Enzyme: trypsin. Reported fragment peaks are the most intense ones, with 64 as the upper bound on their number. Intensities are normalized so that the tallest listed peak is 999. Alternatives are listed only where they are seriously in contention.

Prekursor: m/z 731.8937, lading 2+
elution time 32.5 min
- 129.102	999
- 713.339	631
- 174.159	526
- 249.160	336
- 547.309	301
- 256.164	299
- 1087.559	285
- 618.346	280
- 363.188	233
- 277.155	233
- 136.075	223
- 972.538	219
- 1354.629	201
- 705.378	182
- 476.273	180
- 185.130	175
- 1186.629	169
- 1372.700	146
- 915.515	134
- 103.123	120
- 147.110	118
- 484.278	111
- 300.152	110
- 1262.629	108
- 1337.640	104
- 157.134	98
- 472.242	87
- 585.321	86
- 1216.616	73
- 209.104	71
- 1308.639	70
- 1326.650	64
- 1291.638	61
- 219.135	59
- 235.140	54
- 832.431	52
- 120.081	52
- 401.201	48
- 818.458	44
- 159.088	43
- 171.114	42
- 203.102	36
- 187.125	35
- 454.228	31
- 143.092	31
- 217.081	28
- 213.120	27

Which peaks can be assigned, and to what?
129.102 (y_1-H2O) | 136.075 (immonium Y) | 249.160 (a_2) | 277.155 (b_2) | 472.242 (PSVTS internal) | 618.346 (y_6) | 705.378 (y_7) | 818.458 (y_8) | 915.515 (y_9) | 972.538 (y_10) | 1087.559 (y_11) | 1186.629 (y_12)

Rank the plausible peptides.
IYVDGPLSPSVTSK - confident

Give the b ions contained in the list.
b2.

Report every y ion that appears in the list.
y6, y7, y8, y9, y10, y11 and y12.

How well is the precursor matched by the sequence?
Error in ppm: +0.9 (calculated m/z 731.8930).